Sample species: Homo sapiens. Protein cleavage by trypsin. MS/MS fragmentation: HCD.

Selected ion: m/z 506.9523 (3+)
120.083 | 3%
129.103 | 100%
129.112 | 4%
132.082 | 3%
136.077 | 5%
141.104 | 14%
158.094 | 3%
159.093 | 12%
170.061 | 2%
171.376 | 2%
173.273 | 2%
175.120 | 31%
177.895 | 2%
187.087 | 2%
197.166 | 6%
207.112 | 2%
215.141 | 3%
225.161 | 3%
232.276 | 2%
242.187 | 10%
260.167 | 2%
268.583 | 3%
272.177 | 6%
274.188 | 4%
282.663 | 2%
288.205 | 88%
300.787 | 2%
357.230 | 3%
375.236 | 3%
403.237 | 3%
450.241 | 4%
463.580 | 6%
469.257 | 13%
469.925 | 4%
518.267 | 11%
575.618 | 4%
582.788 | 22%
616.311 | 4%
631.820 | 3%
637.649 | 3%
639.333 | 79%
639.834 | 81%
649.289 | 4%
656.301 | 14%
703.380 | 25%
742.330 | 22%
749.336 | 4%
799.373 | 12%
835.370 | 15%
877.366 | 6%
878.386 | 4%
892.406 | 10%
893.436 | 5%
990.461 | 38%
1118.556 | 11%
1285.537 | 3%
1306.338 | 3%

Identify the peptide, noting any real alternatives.
1. IKLEAERFEN[+0.9840]LR (99%)

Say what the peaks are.
120.083 is F immonium, 158.094 is y1-NH3, 175.120 is y1, 225.161 is b2-NH3, 242.187 is b2, 288.205 is y2, 403.237 is y3, 469.257 is y11^3, 518.267 is y8^2, 582.788 is y9^2, 639.333 is y10^2, 639.834 is y10^2+i, 703.380 is y11^2